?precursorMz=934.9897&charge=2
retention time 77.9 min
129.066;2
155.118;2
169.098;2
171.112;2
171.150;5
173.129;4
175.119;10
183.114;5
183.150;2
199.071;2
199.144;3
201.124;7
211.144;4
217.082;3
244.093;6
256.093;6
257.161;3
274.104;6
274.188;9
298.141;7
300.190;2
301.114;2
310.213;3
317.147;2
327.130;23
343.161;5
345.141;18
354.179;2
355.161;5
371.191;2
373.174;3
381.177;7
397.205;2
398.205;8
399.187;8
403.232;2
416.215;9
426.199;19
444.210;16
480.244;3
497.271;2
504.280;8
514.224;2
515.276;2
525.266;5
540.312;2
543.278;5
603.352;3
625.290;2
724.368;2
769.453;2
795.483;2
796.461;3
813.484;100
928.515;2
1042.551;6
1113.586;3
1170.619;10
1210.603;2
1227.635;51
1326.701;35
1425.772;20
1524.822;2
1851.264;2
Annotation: y1 +R 175.119; y2 +V 274.188; y3 +E 403.232; y4 +T 504.280; y5 +V 603.352; y7 +PI 813.484; y8 +D 928.515; y9 +N 1042.551; y10 +A 1113.586; y11 +G 1170.619; y12 +G 1227.635; y13 +V 1326.701; y14 +V 1425.772; b2 +AG 129.066; b3 +D 244.093; b4 +T 345.141; b5 +V 444.210; b6 +V 543.278; y2-NH3 257.161; y7-NH3 796.461; y12-NH3 1210.603; b4-H2O 327.130; b5-H2O 426.199; b6-H2O 525.266; a4 317.147; a5 416.215; int. VV-CO 171.150; int. TV-CO 173.129; int. TV-H2O 183.114; int. PI-CO 183.150; int. DT-H2O 199.071; int. VV 199.144; int. TV 201.124; int. PI 211.144; int. DT 217.082; int. GDT-H2O 256.093; int. GDT 274.104; int. TVV 300.190; int. AND 301.114; int. PIV 310.213; int. GDTV 373.174
Shortlist:
1) AGDTVVVGGANDPIVTEVR (99%)
Modified residues: none; Calculated mass: 1867.9640 Da; Error: +0.5 ppm; Explained intensity: 85%; Bonds covered: 16 of 18; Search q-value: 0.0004; From protein: Probable translation initiation factor IF-2 (infB, A0A8T5C3N7); Position in protein: 268-286; Taxon: Haloferax volcanii

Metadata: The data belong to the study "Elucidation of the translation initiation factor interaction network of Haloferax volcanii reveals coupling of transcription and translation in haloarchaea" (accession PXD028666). The material is from Haloferax volcanii. Recorded for this sample: material: cytoplasmic extract, nickel affinity eluate; extract: His6-tag co-affinity isolation, tryptic digest. Enzyme: trypsin. MS2 spectra: HCD, acquired on LTQ Orbitrap Velos.